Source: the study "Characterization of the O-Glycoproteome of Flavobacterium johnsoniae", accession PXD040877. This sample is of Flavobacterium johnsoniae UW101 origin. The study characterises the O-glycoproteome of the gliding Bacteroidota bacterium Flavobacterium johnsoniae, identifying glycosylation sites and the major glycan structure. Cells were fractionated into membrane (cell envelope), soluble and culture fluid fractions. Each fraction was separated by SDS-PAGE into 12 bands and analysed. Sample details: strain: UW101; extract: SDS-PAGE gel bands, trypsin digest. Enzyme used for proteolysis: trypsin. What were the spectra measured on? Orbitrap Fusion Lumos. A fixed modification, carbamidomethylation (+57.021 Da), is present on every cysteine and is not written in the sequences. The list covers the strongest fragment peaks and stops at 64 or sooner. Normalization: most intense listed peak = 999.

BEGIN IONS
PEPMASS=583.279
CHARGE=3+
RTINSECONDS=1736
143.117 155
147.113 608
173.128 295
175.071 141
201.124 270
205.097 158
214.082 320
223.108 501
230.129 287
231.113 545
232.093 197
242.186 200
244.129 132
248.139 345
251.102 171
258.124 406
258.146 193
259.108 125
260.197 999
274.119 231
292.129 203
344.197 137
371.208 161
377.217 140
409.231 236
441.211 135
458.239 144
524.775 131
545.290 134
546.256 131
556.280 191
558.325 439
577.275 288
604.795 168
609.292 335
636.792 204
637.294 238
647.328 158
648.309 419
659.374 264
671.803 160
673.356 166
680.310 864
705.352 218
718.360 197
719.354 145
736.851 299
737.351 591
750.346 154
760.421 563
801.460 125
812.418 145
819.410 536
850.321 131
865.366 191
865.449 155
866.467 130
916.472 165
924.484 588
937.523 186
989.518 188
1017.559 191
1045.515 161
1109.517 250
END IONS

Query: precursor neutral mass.
That works out to 1746.815 Da: (m/z − 1.00728) × 3.

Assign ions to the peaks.
- 147.113: y(1) +K
- 260.197: y(2) +L
- 609.292: y(5) +SM[Oxidation]D
- 737.351: y(6) +Q
- 865.449: y(7) +K
- 1109.517: y(9) +ED
- 636.792: y(10)^2 +Y
- 680.310: y(11)^2 +S
- 736.851: y(12)^2 +I
- 242.186: y(2)-H2O
- 545.290: y(5)-CH4SO
- 673.356: y(6)-CH4SO
- 916.472: y(8)-CH4SO
- 1045.515: y(9)-CH4SO
- 546.256: y(9)-H2O^2
- 604.795: y(10)-CH4SO^2
- 648.309: y(11)-CH4SO^2
- 671.803: y(11)-NH3^2
- 258.124: b(2)-H2O
- 259.108: b(2)-NH3
- 371.208: b(3)-H2O
- 458.239: b(4)-H2O
- 750.346: b(6)-H2O
- 865.366: b(7)-H2O
- 248.139: a(2)
- 577.275: p-H2O^3
- 637.294: y(10)^2 M+1

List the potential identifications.
QFISYEDKQSM[Oxidation]DLK, probability 99%

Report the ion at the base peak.
The ion at m/z 260.197 is y(2), corresponding to the last 2 residues (LK), charge 1+.